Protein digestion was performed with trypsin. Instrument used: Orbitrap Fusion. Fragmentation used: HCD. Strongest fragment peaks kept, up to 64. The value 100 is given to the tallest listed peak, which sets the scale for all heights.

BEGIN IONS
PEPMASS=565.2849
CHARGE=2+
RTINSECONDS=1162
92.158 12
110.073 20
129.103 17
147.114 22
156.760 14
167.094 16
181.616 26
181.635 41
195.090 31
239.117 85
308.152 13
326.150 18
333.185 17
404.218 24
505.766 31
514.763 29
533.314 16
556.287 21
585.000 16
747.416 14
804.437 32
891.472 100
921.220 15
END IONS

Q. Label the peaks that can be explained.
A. 110.07 (imm(H)), 129.10 (y1-H2O), 147.11 (y1), 239.12 (b2), 326.15 (b3), 333.19 (y3), 404.22 (y4), 505.77 (y10-H2O++), 514.76 (y10++), 556.29 (precursor-H2O++), 747.42 (y7), 804.44 (y8), 891.47 (y9)

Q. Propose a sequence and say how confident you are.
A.
* THSGPFVAGEK	almost certain, 99%